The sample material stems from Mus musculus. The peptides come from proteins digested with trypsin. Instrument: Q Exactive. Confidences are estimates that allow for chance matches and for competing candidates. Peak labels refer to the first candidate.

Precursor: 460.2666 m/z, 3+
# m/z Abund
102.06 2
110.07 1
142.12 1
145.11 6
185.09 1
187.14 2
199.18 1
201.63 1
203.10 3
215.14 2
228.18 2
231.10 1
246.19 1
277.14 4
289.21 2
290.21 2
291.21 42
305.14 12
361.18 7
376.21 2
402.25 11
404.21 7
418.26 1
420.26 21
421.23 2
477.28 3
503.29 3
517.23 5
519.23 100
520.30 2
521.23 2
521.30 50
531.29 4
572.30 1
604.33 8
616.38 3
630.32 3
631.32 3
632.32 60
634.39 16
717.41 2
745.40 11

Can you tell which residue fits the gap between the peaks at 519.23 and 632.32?
A gap of 113.09 fits leucine or isoleucine (L/I), residue mass 113.08.

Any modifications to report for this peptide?
Yes. To be listed: an iTRAQ 4-plex tag on the N-terminus, carbamidomethylation on C1 and an iTRAQ 4-plex tag on K9.

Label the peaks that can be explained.
291.21 is y1 | 420.26 is y2 | 521.30 is y3 | 634.39 is y4 | 305.14 is b1 | 404.21 is b2 | 519.23 is b3 | 632.32 is b4 | 745.40 is b5 | 402.25 is y2-18 | 201.63 is y2-18(2+) | 503.29 is y3-18 | 616.38 is y4-18 | 277.14 is a1 | 376.21 is a2 | 604.33 is a4 | 717.41 is a5 | 187.14 is int. IT-28 | 203.10 is int. TE-28 | 215.14 is int. IT | 231.10 is int. TE | 102.06 is E immonium | 145.11 is cleaved tag

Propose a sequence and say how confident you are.
1. (itraq4)-C(cam)VDLIITEK(itraq4) (confidence 99%)